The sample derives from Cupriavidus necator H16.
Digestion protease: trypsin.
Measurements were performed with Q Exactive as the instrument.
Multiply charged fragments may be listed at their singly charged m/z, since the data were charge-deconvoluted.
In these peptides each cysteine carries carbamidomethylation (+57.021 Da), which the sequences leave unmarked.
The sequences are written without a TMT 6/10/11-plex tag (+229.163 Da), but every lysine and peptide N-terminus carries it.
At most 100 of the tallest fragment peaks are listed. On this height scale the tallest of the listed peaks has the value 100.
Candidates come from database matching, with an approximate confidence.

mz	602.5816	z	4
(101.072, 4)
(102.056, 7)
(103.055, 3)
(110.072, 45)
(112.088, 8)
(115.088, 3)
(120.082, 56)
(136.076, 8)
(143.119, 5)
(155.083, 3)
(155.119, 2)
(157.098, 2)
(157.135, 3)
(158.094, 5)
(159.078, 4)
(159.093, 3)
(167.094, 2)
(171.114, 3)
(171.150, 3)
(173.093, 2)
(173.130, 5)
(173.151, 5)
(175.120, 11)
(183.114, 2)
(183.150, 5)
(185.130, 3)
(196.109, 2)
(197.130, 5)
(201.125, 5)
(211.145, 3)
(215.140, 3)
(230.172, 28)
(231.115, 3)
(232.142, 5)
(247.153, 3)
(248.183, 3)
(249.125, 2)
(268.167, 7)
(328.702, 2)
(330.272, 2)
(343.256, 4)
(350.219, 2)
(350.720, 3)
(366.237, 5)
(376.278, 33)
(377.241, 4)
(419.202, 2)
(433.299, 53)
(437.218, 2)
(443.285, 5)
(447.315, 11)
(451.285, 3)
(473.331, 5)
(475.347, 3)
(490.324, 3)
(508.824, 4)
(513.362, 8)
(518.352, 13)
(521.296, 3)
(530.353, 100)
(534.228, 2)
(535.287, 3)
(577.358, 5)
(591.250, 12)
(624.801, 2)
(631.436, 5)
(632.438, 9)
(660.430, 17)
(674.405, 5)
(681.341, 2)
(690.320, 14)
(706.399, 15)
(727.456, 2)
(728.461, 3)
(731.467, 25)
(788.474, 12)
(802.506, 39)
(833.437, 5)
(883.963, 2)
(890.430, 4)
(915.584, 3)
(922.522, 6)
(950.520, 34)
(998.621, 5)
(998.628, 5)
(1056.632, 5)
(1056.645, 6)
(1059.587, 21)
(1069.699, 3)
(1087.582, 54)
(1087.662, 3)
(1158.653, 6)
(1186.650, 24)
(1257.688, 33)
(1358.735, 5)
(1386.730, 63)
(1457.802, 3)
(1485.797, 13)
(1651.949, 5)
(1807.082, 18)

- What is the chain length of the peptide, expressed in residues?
  Length: 18 residues.

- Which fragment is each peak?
  376.278 = y1, 433.299 = y2, 530.353 = y3, 674.405 = y5, 922.522 = y7, 1457.802 = y12, 377.241 = b1, 490.324 = b2, 577.358 = b3, 706.399 = b4, 950.520 = b6, 1087.582 = b7, 1186.650 = b8, 1257.688 = b9, 1386.730 = b10, 1485.797 = b11, 328.702 = y5-18^2+, 535.287 = b7-18^2+, 1059.587 = a7, 1158.653 = a8, 1358.735 = a10, 143.119 = internal-VA-28, 155.083 = internal-PG, 159.078 = internal-TG, 171.114 = internal-VA, 173.130 = internal-LS-28, 183.114 = internal-LS-18, 201.125 = internal-LS, 231.115 = internal-FT-18, 249.125 = internal-FT, 437.218 = internal-HVAE, 681.341 = internal-PFHVAE, 102.056 = imm. E, 110.072 = imm. H, 120.082 = imm. F, 230.172 = whole tag

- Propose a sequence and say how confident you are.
  FLSQ[+0.9840]PFHVAEVFTGSPGK
Confidence in the match: firm, 99%
Also possible: nothing close

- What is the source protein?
  ATP synthase subunit beta (atpD, Q0K5M7), residues 406 to 423.

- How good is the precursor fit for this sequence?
  With a calculated m/z of 602.5820, the error comes to -0.7 ppm.

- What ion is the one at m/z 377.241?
  mz=377.241; ion=b1; description=the first residue (F), charge 1+